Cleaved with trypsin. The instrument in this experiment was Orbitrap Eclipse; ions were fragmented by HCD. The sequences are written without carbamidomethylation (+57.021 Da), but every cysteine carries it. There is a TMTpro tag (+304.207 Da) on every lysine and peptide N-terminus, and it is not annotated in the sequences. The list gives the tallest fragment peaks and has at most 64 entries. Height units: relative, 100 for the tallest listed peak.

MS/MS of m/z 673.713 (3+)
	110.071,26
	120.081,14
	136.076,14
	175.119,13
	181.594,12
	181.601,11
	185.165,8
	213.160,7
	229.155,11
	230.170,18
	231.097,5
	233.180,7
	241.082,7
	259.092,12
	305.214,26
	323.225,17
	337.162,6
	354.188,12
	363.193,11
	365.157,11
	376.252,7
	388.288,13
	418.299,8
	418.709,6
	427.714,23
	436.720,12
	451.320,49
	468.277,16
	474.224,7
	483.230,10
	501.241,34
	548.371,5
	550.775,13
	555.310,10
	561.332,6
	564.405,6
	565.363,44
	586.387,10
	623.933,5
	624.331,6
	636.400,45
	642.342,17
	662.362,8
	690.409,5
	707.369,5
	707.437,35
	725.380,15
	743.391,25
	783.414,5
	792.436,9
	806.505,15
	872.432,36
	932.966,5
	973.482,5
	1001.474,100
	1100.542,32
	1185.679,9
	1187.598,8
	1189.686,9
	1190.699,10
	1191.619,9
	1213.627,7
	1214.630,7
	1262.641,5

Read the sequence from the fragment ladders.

The 3+ precursor ion, m/z 673.713, has neutral mass 2018.117 Da.

In the y series, reading runs from the C-terminus and begins at water plus a proton (19.018):
y1 451.320: +432.302 = K(+304.21)
y2 565.363: +114.043 = N
y3 636.400: +71.037 = A
y4 707.437: +71.037 = A
y5 806.505: +99.068 = V
The last y ion falls 1212.62 short of MH+, which corresponds to a gap that this step does not resolve

b ions read from the N-terminal end; the starting point is a proton (1.007):
b1 468.277: +467.270 = Y with the terminal +304.21
b2 555.310: +87.033 = S
b3 642.342: +87.032 = S
b4 743.391: +101.049 = T
b5 872.432: +129.041 = E
b6 1001.474: +129.042 = E
b7 1100.542: +99.068 = V
b8 1213.627: +113.085 = L/I

The peptide that matches is YSSTEEVLVAANK, with a calculated mass of 2018.118 Da. Note that the steps do not separate L from I.

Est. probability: 99%
Annotation: {"136.076": "imm(Y)", "185.165": "VL-CO internal", "213.160": "VL internal", "231.097": "TE internal", "241.082": "EE-H2O internal", "259.092": "EE internal", "305.214": "whole tag", "451.320": "y1+", "468.277": "b1+", "555.310": "b2+", "565.363": "y2+", "624.331": "b3-H2O+", "636.400": "y3+", "642.342": "b3+", "690.409": "y4-NH3+", "707.437": "y4+", "725.380": "b4-H2O+", "743.391": "b4+", "806.505": "y5+", "872.432": "b5+", "973.482": "a6+", "1001.474": "b6+", "1100.542": "b7+", "1213.627": "b8+", "1214.630": "b8+ isotope"}